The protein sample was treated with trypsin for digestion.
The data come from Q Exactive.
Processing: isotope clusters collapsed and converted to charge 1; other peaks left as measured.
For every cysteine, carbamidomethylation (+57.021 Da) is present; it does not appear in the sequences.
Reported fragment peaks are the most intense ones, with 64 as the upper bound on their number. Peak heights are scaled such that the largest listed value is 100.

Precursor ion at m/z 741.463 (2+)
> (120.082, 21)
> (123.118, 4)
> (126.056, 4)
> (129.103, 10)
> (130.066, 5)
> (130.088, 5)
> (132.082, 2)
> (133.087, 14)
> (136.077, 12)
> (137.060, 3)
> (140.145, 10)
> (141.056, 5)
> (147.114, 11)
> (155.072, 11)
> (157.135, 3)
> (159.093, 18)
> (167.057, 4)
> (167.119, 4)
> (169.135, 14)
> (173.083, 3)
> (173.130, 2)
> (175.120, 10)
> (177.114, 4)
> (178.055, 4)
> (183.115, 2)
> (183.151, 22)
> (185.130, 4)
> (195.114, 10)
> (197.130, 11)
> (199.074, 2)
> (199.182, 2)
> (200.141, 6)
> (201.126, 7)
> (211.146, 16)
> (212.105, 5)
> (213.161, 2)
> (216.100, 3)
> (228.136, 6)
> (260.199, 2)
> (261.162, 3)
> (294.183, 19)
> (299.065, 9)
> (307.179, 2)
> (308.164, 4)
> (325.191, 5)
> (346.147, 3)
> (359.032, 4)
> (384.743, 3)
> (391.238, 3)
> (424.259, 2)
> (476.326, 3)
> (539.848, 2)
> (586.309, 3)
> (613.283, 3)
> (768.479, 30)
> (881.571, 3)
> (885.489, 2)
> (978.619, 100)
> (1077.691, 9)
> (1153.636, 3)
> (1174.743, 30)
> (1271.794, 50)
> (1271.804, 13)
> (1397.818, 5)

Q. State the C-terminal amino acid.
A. It is arginine (R).

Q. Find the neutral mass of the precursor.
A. In daltons, 1480.911, from (m/z − 1.00728) × 2.

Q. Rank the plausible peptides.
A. PLPPVPIPNLVGIR, very strong, 99%

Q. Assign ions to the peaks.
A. 167.119 internal-PP-CO | 169.135 internal-PV-CO | 175.120 y1+ | 183.151 a2+ | 195.114 internal-PP | 197.130 internal-PV | 200.141 internal-NL-CO | 211.146 b2+ | 212.105 internal-PN | 213.161 internal-LV | 228.136 internal-NL | 294.183 internal-PPV | 325.191 internal-IPN | 384.743 y7++ | 391.238 internal-PPVP | 424.259 internal-PNLV | 768.479 y7+ | 881.571 y8+ | 978.619 y9+ | 1077.691 y10+ | 1174.743 y11+ | 1271.794 y12+